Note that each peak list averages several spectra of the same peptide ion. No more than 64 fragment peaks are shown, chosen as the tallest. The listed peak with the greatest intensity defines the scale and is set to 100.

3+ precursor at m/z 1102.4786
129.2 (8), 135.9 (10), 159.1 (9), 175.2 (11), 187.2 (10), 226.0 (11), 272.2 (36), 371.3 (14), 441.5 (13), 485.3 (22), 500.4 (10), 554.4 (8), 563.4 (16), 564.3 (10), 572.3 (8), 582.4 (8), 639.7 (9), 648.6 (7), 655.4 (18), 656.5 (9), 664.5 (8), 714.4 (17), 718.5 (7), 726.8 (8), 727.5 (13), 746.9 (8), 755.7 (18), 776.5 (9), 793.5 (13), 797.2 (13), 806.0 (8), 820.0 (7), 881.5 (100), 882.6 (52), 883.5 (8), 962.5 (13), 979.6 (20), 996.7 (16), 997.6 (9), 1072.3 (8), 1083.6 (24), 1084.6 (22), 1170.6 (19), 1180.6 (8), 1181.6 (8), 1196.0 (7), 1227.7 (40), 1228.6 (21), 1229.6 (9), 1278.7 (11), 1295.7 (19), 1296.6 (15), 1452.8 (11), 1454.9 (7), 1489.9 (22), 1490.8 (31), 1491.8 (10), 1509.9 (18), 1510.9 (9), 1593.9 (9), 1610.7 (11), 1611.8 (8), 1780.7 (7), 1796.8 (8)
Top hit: QRYDTEGESNDWEGEGPQGSSDPEGINVPR
Match probability: 99%
Calculated monoisotopic mass: 3304.4141 Da
Intensity explained: 66%
Backbone bonds with an ion: 19 of 29
Order not fixed by the main ion series: Q1-D4, G7-N10, W12-E13, P17-Q18, P23-E24, G25-I26
Explained peaks:
129.2 8 ?
135.9 10 ?
159.1 9 immonium W
175.2 11 y1+
187.2 10 ?
226.0 11 ?
272.2 36 y2+
371.3 14 y3+
441.5 13 y8++
485.3 22 y4+
500.4 10 ?
554.4 8 ?
563.4 16 b4+
564.3 10 ?
572.3 8 ?
582.4 8 ?
639.7 9 ?
648.6 7 b11++
655.4 18 y6+
656.5 9 y6+ 13C
664.5 8 b5+
714.4 17 ?
718.5 7 ?
726.8 8 y14++
727.5 13 ?
746.9 8 ?
755.7 18 y15++
776.5 9 ?
793.5 13 b6+
797.2 13 ?
806.0 8 b13++
820.0 7 y16++
881.5 100 y8+
882.6 52 y8+ 13C
883.5 8 ?
962.5 13 b8-NH3+
979.6 20 b8+ or y9-NH3+
996.7 16 y9+
997.6 9 y9+ 13C
1072.3 8 ?
1083.6 24 y10+
1084.6 22 ?
1170.6 19 y11+
1180.6 8 b10+
1181.6 8 ?
1196.0 7 ?
1227.7 40 y12+
1228.6 21 ?
1229.6 9 ?
1278.7 11 b11-NH3+
1295.7 19 b11+
1296.6 15 b11+ 13C
1452.8 11 y14+
1454.9 7 ?
1489.9 22 ?
1490.8 31 ?
1491.8 10 ?
1509.9 18 y15+
1510.9 9 y15+ 13C
1593.9 9 ?
1610.7 11 b13+
1611.8 8 b13+ 13C
1780.7 7 ?
1796.8 8 b15+

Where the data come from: Origin (species): Zea mays. Frag. method: HCD. MS2 resolution: low (0.5 m/z tolerance).